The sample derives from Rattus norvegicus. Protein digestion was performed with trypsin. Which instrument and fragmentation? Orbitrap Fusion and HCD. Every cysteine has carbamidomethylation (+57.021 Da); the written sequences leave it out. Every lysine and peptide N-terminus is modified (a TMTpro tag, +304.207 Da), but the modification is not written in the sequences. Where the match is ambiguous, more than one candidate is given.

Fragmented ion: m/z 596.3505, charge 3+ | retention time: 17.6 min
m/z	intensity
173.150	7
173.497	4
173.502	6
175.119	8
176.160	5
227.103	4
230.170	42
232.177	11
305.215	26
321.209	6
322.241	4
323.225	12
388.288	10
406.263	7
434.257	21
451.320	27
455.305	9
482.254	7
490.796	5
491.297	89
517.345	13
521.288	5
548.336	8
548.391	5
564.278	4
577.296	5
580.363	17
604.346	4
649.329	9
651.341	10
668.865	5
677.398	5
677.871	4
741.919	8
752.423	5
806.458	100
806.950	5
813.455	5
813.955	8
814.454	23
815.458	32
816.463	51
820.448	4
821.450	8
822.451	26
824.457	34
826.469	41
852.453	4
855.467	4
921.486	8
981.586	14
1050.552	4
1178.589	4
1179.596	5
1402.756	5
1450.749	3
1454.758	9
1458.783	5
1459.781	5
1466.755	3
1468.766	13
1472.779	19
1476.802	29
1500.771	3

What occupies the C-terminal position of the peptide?
Residue: lysine (K).

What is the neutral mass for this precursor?
1786.030 Da, where the mass equals 3 times (m/z − 1.00728).

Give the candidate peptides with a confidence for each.
EKDPEEK (95%)

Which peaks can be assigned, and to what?
* 451.320 = y1
* 580.363 = y2
* 806.458 = y4
* 921.486 = y5
* 677.398 = y6^2
* 434.257 = b1
* 981.586 = b3
* 491.297 = b3^2
* 604.346 = b5^2
* 668.865 = b6^2
* 406.263 = a1
* 305.215 = intact tag

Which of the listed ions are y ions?
y1, y2, y4, y5 and y6.

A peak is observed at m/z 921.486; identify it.
You are looking at y5 at m/z 921.486, which corresponds to the last 5 residues (DPEEK), charge 1+.